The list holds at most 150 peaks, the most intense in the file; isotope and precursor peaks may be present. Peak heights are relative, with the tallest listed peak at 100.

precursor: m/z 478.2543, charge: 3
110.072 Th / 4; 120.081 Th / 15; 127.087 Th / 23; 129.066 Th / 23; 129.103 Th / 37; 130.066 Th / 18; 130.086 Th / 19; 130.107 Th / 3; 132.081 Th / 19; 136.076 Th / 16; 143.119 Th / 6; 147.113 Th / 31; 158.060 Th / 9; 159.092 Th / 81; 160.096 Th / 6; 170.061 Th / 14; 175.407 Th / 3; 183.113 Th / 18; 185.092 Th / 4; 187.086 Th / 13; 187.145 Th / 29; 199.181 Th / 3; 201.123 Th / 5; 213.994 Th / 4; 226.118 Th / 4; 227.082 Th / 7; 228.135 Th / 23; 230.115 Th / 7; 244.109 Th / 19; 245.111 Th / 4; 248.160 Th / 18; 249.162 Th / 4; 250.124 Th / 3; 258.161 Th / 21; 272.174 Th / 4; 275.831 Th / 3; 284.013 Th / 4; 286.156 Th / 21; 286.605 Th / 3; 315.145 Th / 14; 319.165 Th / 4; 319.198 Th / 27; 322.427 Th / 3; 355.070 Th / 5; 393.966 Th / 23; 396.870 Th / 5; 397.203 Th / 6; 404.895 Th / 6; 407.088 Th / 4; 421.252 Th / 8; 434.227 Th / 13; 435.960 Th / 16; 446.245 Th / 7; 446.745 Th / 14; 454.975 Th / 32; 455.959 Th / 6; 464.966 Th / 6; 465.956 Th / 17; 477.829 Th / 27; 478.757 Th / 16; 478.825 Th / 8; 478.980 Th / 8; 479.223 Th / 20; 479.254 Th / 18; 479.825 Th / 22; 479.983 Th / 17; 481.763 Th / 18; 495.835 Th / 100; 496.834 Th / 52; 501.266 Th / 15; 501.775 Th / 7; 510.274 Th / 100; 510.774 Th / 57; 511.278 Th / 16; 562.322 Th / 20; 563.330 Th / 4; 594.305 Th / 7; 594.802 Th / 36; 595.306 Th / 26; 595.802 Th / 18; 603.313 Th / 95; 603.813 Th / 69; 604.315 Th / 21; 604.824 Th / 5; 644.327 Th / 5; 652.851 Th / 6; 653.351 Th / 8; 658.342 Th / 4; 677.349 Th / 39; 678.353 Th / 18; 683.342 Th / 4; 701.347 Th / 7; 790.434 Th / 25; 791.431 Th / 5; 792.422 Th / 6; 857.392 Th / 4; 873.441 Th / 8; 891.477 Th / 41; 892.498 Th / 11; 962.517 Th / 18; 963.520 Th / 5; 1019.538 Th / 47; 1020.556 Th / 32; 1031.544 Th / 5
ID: GAVWGATLN[Deamidated]KDATK, probability 0.99
Formula: C63H101N17O21; Calculated mass: 1431.7358 Da; Precursor error: +3.7 ppm; Bond coverage: 12 of 13; Source protein: Serine-threonine kinase receptor-associated protein (STRAP, Q9Y3F4); Position in protein: 60-73; Measured neutral mass: 1431.741 Da
Matched peaks: 147.11 [y1]; 248.16 [y2]; 319.20 [y3]; 434.23 [y4]; 562.32 [y5]; 677.35 [y6]; 790.43 [y7]; 891.48 [y8]; 446.25 [y8^2]; 962.52 [y9]; 481.76 [y9^2]; 1019.54 [y10]; 510.27 [y10^2]; 603.31 [y11^2]; 652.85 [y12^2]; 129.07 [b2]; 228.14 [b3]; 129.10 [y1-H2O]; 130.09 [y1-NH3]; 501.27 [y10-H2O^2]; 594.31 [y11-H2O^2]; 594.80 [y11-NH3^2]; 644.33 [y12-NH3^2]; 230.12 [internal-GAT]; 244.11 [internal-WG]; 258.16 [internal-VW-CO]; 286.16 [internal-VW]; 315.15 [internal-WGA]; 159.09 [imm. W]; 130.11 [y1-H2O isotope]; 160.10 [imm. W isotope]; 245.11 [internal-WG isotope]; 249.16 [y2 isotope]; 510.77 [y10^2 isotope]; 511.28 [y10^2 2nd isotope]; 563.33 [y5 isotope]; 595.31 [y11-NH3^2 isotope]; 595.80 [y11-NH3^2 2nd isotope]; 603.81 [y11^2 isotope]; 604.32 [y11^2 2nd isotope]; 653.35 [y12^2 isotope]; 678.35 [y6 isotope]; 791.43 [y7 isotope]; 963.52 [y9 isotope]

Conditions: Source organism: Homo sapiens. Protein digestion was performed with trypsin. Acquired with HCD fragmentation.